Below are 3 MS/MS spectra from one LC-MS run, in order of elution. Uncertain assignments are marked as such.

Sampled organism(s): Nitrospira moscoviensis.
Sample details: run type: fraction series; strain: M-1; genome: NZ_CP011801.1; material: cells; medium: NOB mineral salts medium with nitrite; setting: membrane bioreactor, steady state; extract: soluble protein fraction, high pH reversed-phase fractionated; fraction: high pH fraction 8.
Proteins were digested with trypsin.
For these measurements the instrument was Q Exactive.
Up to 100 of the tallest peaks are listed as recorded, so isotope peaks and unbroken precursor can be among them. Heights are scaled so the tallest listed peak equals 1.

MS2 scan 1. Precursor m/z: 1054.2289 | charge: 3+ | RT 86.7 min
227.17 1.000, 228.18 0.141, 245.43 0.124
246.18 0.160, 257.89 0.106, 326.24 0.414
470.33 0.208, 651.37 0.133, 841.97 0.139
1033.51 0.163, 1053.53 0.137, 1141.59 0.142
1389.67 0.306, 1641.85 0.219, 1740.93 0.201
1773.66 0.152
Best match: ILVLTSYAEDNTVVAAVQNGAHGYALKDVK at M+1 [55%]
Neutral mass: 3159.665 Da (M+1 peak)
Explained peaks: 227.17 is b2, 228.18 is b2+i, 246.18 is y2, 326.24 is b3, 1141.59 is y11-NH3, 1641.85 is y16, 1740.93 is y17

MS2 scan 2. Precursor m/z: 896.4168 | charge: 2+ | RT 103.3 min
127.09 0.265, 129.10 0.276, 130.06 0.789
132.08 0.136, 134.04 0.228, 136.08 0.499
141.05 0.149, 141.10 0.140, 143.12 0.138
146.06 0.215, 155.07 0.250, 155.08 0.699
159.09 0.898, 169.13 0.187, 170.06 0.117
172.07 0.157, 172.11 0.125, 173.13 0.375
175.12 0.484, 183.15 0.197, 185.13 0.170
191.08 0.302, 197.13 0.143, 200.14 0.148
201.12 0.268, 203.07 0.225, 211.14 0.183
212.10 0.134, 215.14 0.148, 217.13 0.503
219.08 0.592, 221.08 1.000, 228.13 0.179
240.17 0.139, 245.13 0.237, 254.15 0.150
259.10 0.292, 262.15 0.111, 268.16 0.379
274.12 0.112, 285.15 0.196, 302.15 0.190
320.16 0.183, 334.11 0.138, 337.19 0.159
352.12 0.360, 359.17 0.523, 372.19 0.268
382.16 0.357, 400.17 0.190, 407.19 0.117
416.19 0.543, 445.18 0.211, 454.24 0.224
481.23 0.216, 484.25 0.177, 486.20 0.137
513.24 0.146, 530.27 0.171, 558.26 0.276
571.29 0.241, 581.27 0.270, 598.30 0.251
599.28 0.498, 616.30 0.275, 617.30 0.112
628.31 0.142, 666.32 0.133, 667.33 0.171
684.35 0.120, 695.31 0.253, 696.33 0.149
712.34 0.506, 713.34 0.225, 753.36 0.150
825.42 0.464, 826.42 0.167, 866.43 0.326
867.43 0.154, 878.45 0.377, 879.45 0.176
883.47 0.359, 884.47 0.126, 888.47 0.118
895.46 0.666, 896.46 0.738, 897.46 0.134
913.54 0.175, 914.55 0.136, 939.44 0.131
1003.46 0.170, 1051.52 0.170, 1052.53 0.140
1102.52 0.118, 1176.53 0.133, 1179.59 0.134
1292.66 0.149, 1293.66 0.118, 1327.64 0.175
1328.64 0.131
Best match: SLGPFNPGIWSGNIMSD [99%]
Molecular formula: C80H118N20O25S; Backbone bonds with an ion: 7 of 16; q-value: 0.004; Neutral mass: 1790.819 Da; Termini: one end was not made by the enzyme
Explained peaks: 134.04 is y1, 159.09 is immonium W, 173.13 is a2, 201.12 is b2, 203.07 is y2-H2O, 221.08 is y2, 259.10 is internal SGN, 268.16 is internal LGP, 285.15 is internal GNI, 302.15 is internal GPF, 334.11 is y3-H2O, 337.19 is b4-H2O, 352.12 is y3, 359.17 is internal PFN, 372.19 is internal SGNI, 416.19 is internal GPFN, 454.24 is internal PGIW, 484.25 is b5-H2O, 513.24 is internal PFNPG, 598.30 is b6-H2O, 599.28 is b6-NH3, 616.30 is b6, 617.30 is b6+i, 696.33 is b7-NH3, 753.36 is b8-NH3, 883.47 is b9, 1176.53 is y11, 1327.64 is b13, 1328.64 is b13+i

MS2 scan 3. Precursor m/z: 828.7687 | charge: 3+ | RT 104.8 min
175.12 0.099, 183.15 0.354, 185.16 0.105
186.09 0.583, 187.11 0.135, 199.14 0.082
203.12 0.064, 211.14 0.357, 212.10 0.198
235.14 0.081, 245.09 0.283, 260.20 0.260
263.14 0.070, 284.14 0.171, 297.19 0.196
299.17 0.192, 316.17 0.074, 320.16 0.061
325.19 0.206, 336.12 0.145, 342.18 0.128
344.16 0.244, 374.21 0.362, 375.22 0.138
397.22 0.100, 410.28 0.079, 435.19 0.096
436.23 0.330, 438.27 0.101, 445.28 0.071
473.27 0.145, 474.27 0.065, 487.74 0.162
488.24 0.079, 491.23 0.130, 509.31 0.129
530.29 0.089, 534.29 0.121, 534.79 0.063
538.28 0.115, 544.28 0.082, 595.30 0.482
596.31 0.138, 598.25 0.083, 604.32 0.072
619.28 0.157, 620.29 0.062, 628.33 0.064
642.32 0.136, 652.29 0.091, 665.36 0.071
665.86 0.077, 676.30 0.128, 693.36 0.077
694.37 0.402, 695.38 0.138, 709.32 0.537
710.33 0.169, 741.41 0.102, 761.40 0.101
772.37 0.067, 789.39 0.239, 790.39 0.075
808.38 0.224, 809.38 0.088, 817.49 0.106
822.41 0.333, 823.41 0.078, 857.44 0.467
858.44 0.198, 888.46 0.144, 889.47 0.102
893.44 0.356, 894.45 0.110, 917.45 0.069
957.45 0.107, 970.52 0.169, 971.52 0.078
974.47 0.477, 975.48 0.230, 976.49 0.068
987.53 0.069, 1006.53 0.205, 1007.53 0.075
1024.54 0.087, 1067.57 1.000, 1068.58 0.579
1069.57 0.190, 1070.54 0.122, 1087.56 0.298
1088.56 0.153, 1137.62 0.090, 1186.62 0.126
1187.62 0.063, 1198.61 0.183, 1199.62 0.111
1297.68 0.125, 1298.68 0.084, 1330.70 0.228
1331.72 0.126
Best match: ANLPM[+15.9949]VFQGLVVMPLYVGYDLK at M+1 [99%]
Molecular formula: C117H183N25O30S2; Backbone bonds with an ion: 16 of 21; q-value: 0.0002; Neutral mass: 2483.284 Da (M+1 peak)
Explained peaks: 186.09 is b2, 260.20 is y2, 299.17 is b3, 320.16 is internal YVG, 325.19 is internal NLP, 336.12 is internal GYD, 342.18 is internal MPL, 344.16 is internal PM[+15.9949]V, 374.21 is internal PLY, 435.19 is internal VGYD, 473.27 is internal PLYV, 474.27 is internal PLYV+i, 491.23 is internal PM[+15.9949]VF, 534.29 is y9^2, 534.79 is y9^2+i, 538.28 is y4, 595.30 is y5, 596.31 is y5+i, 619.28 is internal PM[+15.9949]VFQ, 620.29 is internal PM[+15.9949]VFQ+i, 642.32 is b6, 693.36 is internal PLYVGY, 694.37 is y6, 695.38 is y6+i, 772.37 is b7-NH3, 789.39 is b7, 790.39 is b7+i, 857.44 is y7, 858.44 is y7+i, 917.45 is b8, 957.45 is b9-NH3, 970.52 is y8, 971.52 is y8+i, 974.47 is b9, 975.48 is b9+i, 976.49 is b9+2i, 1067.57 is y9, 1068.58 is y9+i, 1069.57 is y9+2i, 1070.54 is b10-NH3, 1087.56 is b10, 1088.56 is b10+i, 1186.62 is b11, 1187.62 is b11+i, 1198.61 is y10, 1199.62 is y10+i, 1297.68 is y11, 1298.68 is y11+i